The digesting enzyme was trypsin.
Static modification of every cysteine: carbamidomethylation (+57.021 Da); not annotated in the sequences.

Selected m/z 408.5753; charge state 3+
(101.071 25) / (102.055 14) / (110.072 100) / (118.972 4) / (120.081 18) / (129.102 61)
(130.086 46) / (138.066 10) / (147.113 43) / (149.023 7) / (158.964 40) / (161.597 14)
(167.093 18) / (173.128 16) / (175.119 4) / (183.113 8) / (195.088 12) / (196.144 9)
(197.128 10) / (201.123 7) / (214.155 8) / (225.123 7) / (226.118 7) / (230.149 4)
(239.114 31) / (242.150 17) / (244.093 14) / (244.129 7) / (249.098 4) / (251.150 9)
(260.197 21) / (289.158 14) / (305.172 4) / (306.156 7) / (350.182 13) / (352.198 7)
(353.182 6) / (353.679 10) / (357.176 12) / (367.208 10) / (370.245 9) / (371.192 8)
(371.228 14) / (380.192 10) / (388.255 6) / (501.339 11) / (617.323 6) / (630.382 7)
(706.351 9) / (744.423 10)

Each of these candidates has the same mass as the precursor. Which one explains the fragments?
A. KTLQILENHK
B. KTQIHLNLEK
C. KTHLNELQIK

C = KTHLNELQIK. A count of matched b and y ions gives 2 for A, 2 for B and 8 for C.

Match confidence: confident
Assigned peaks:
  101.071 imm. Q
  102.055 imm. E
  110.072 imm. H
  129.102 y_1-H2O
  130.086 y_1-NH3
  147.113 y_1
  214.155 internal LQ-CO
  230.149 b_2
  239.114 internal TH
  242.150 internal LQ
  244.093 internal NE
  251.150 internal HL
  260.197 y_2
  289.158 b_5-NH3 2+
  350.182 b_3-NH3
  352.198 internal THL
  353.182 internal ELQ-H2O
  353.679 b_6-NH3 2+
  357.176 internal LNE
  367.208 b_3
  370.245 y_3-H2O
  371.192 internal ELQ
  371.228 y_3-NH3
  388.255 y_3
  501.339 y_4
  630.382 y_5
  706.351 b_6-NH3
  744.423 y_6